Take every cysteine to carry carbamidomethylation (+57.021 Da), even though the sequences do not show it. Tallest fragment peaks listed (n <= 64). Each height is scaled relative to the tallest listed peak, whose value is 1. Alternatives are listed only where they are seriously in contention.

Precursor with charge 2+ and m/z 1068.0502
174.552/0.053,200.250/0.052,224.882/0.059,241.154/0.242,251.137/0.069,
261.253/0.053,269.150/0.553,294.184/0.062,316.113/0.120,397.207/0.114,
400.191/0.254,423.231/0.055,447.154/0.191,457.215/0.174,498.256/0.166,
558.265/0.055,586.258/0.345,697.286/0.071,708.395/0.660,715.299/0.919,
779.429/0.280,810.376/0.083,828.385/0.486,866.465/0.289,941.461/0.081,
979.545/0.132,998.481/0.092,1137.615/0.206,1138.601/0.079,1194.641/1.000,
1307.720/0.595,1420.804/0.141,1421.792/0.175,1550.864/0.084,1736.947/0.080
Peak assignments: y3 (397.207), y4 (498.256), y6 (708.395), y7 (779.429), y8 (866.465), y9 (979.545), y11 (1137.615), y12 (1194.641), y13 (1307.720), y14 (1420.804), b2 (269.150), b3 (400.191), b4 (457.215), b5 (586.258), b6 (715.299), b7 (828.385), b8 (941.461), b9 (998.481), b2-H2O (251.137), b6-H2O (697.286), b7-H2O (810.376), a2 (241.154), internal GEE (316.113), internal MGEE (447.154)
ID: [+26.0157]-ELMGEEILGASLSAPLTSYK (prob. 90%)
Calculated monoisotopic mass: 2134.0868 Da
Mass error: -0.4 ppm
Backbone bonds with an ion: 14 of 19
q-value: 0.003
Species: Homo sapiens
Measured neutral mass: 2134.086 Da
Order not fixed by the main ion series: E1-L2, A10-S11, P15-L16, S18-K20

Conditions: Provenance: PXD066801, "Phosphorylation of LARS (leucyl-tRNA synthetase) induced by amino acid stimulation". Sample origin: Homo sapiens. Experimental condition: strain: HEK293T; material: cells; genotype: overexpression of FLAG-tagged LARS; extract: anti-FLAG affinity purification, in-gel digest of LARS band. Protease used: trypsin. Instrument of acquisition: Orbitrap Eclipse.